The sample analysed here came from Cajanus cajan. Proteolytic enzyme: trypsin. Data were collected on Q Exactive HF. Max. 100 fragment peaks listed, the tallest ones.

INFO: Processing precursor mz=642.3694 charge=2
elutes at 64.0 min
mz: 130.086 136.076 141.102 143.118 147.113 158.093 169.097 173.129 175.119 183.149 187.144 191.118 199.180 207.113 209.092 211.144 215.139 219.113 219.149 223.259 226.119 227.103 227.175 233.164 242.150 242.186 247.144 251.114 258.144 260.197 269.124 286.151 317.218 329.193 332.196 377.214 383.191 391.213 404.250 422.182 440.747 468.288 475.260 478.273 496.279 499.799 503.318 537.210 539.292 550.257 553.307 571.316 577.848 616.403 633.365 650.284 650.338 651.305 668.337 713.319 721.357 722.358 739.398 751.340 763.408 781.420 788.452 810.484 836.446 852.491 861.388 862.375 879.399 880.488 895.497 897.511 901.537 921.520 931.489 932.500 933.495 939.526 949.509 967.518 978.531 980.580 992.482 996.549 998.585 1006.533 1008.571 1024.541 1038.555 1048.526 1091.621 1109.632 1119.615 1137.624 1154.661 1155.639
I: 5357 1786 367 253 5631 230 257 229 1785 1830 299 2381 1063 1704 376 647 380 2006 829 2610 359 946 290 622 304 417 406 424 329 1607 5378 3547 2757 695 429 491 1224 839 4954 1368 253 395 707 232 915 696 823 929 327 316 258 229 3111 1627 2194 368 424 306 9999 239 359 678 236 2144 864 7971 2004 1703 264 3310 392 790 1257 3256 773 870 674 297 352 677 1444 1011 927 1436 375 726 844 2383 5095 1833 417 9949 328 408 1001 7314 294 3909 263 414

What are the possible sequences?
ERPIGDLVSGLK, probability 99%

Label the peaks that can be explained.
668.337 b6, 1024.541 b10, 781.420 b7, 1109.632 a11, 147.113 y1, 269.124 b2-17, 130.086 y1-17, 998.585 y10, 404.250 y4, 1137.624 b11, 286.151 b2, 852.491 a8, 880.488 b8, 577.848 y11^2, 317.218 y3, 996.549 a10, 633.365 prec-18^2, 788.452 y8, 1006.533 b10-18, 183.149 internal-PI-28, 616.403 y6, 260.197 y2, 967.518 b9, 383.191 internal-PIGD, 939.526 a9, 949.509 b9-18, 496.279 internal-PIGDL, 763.408 b7-18, 391.213 b7^2, 503.318 y5, 980.580 y10-18, 475.260 b9-18^2, 499.799 y10^2, 901.537 y9, 211.144 internal-PI, 242.186 y2-18, 258.144 internal-SGL, 651.305 b6-17, 1119.615 b11-18, 553.307 b5, 440.747 b8^2, 478.273 b4-18

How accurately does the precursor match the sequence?
Using the theoretical m/z of 642.3695, one obtains an error of -0.2 ppm.

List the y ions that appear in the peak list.
y1, y2, y3, y4, y5, y6, y8, y9, y10 and y11.

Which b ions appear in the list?
b2, b5, b6, b7, b8, b9, b10 and b11.

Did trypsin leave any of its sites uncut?
Zero.